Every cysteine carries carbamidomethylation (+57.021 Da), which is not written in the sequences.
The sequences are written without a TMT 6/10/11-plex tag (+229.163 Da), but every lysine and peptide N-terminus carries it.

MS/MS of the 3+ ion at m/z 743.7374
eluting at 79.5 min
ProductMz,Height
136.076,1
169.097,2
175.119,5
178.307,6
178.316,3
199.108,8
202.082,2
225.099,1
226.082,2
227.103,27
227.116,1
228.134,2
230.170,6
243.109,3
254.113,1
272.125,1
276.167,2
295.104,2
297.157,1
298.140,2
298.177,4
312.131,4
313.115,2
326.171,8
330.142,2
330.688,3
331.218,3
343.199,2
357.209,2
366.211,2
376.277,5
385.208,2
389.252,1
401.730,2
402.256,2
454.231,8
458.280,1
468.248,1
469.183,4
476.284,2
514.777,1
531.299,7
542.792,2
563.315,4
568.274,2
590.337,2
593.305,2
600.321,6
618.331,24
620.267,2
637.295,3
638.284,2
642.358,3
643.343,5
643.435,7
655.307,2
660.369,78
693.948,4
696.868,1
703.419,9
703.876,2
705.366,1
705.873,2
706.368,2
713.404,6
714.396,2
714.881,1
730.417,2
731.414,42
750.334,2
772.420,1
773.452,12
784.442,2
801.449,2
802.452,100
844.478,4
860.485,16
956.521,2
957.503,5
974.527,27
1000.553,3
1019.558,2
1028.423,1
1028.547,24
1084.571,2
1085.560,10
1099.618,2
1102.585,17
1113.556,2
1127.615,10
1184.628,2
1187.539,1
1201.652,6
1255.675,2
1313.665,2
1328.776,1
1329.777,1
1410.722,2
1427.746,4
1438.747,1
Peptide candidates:
* TAESLAPEVQNSIPSSLTR (prob. 0.99)
PTMs: only the fixed ones; Chemical formula: C92[13C]4H162N25[15N]O34; Theoretical neutral mass: 2228.1851 Da; Share of listed intensity explained: 86%; Cleavages seen: 17 of 18; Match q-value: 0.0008; Observed mass: 2228.190 Da; Specificity: one end was not made by the enzyme; Order not fixed by the main ion series: P7-E8
Fragment matches:
internal AP 169.10
y1 175.12
internal PE-CO 199.11
internal NS 202.08
internal PE 227.10
internal VQ 228.13
intact tag 230.17
internal QN 243.11
internal PSS-H2O 254.11
internal PSS 272.13
y2 276.17
internal APE 298.14
internal SIP 298.18
internal QNS-H2O 312.13
internal PEV 326.17
internal QNS 330.14
y6^2 330.69
b1 331.22
internal SIPS 385.21
y3 389.25
b2 402.26
internal PEVQ 454.23
y4 476.28
b3 531.30
y10-H2O^2 542.79
y5 563.32
internal PEVQN 568.27
a4 590.34
b4-H2O 600.32
b4 618.33
y6-H2O 642.36
y6-NH3 643.34
internal PEVQNS 655.31
y6 660.37
a5 703.42
b5-H2O 713.40
b5 731.41
y7 773.45
b6-H2O 784.44
b6 802.45
y8 860.49
y9-H2O 956.52
y9-NH3 957.50
y9 974.53
a8 1000.55
b8 1028.55
y10-H2O 1084.57
y10-NH3 1085.56
a9 1099.62
y10 1102.59
b9 1127.62
y11-NH3 1184.63
y11 1201.65
b10 1255.68
y12-NH3 1313.67
y13-NH3 1410.72
y13 1427.75
b12-H2O 1438.75

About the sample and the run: This one is from Arabidopsis thaliana. Seedlings lysed in urea/SDS buffer, FASP digestion, TMT6 labelling, offline pre-fractionation on Ultimate 3000, nano-LC-MS/MS on Orbitrap Fusion Lumos with EASY-nLC; Proteome Discoverer 2.1 and Scaffold Q+. Recorded for this sample: strain: Col-4; material: seedlings; genotype: wild type; medium: half-strength Murashige and Skoog, 1% sucrose, agar; fraction: 5. Enzyme: trypsin. MS/MS on Orbitrap Fusion Lumos, fragmentation by HCD.